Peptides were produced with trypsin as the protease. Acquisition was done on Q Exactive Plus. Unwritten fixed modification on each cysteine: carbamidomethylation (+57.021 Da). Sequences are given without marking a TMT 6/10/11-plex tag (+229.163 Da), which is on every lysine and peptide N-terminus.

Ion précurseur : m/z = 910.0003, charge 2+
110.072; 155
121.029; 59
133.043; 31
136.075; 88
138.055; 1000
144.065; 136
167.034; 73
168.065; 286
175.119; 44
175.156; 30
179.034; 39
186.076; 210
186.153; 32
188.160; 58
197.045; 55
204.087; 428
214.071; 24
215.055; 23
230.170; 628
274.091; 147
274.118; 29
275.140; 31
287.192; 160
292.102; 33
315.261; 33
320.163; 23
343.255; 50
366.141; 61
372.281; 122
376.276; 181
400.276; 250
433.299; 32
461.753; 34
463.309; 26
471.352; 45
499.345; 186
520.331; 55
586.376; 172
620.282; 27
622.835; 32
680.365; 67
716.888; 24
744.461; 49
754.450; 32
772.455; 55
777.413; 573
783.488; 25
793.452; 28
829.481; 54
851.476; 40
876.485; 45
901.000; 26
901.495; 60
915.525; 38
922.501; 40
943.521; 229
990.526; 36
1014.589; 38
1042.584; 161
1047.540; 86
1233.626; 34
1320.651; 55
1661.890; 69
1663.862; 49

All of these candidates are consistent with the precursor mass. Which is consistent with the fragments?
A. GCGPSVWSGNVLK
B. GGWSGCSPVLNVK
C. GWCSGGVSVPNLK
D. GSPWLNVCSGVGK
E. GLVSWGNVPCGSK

E, GLVSWGNVPCGSK.

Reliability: confident
Assigned peaks:
- y1, 376.276
- y2, 463.309
- y3, 520.331
- y4, 680.365
- y5, 777.413
- y6, 876.485
- y7, 990.526
- y8, 1047.540
- y9, 1233.626
- y10, 1320.651
- b1, 287.192
- b2, 400.276
- b3, 499.345
- b4, 586.376
- b5, 772.455
- b6, 829.481
- b7, 943.521
- b8, 1042.584
- b5-H2O, 754.450
- a2, 372.281
- a3, 471.352
- a5, 744.461
- a7, 915.525
- a8, 1014.589
- precursor-H2O++, 901.000
- precursor-NH3++, 901.495
- C(cam) immonium, 133.043
- intact tag, 230.170